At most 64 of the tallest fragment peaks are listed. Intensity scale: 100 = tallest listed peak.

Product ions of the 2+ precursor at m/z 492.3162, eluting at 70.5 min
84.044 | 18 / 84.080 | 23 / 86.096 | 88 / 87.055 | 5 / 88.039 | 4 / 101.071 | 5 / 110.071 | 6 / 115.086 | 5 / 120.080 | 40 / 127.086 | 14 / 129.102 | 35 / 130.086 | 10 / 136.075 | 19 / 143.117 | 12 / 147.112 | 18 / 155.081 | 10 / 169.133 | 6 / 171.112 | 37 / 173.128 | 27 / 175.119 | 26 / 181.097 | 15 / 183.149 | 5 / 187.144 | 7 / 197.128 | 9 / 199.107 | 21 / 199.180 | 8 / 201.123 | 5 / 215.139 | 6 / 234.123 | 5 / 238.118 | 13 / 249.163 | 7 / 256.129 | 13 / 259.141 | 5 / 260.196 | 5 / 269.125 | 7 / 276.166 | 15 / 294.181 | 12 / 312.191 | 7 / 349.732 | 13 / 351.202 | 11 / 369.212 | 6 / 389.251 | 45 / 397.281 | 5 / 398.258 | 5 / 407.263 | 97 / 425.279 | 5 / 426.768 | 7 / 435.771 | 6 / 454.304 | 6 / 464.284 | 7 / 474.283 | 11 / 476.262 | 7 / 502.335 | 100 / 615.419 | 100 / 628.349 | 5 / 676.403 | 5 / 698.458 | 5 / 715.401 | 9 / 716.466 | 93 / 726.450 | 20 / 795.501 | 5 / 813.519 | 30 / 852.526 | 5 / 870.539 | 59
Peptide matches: {"LGPTLLLTR": 0.99}
Mods: none
Chemical formula: C45H82N12O12
Precursor mass error: +0.3 ppm
Share of listed intensity explained: 73%
Cleavages seen: 8 of 8
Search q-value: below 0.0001
Taxon: Pisum sativum
Measured neutral mass: 982.618 Da
Identified fragments: 175.12 y1, 276.17 y2, 389.25 y3, 502.34 y4, 615.42 y5, 716.47 y6, 813.52 y7, 407.26 y7^2, 870.54 y8, 435.77 y8^2, 171.11 b2, 369.21 b4, 259.14 y2-17, 698.46 y6-18, 349.73 y6-18^2, 795.50 y7-18, 398.26 y7-18^2, 852.53 y8-18, 426.77 y8-18^2, 351.20 b4-18, 464.28 b5-18, 143.12 a2, 127.09 internal GP-28, 155.08 internal GP, 181.10 internal PT-18, 187.14 internal TL-28, 197.13 internal TL-18, 199.11 internal PT, 215.14 internal TL, 238.12 internal GPT-18, 256.13 internal GPT, 294.18 internal PTL-18, 312.19 internal PTL, 86.10 imm. L/I

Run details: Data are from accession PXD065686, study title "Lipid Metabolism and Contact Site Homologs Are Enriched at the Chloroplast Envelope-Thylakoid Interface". The sample under study is from Lathyrus oleraceus. The sample: material: chloroplast membrane fraction; extract: sucrose gradient membrane fraction, in-gel tryptic digest. Proteolysis was carried out with trypsin. Run on Orbitrap Eclipse.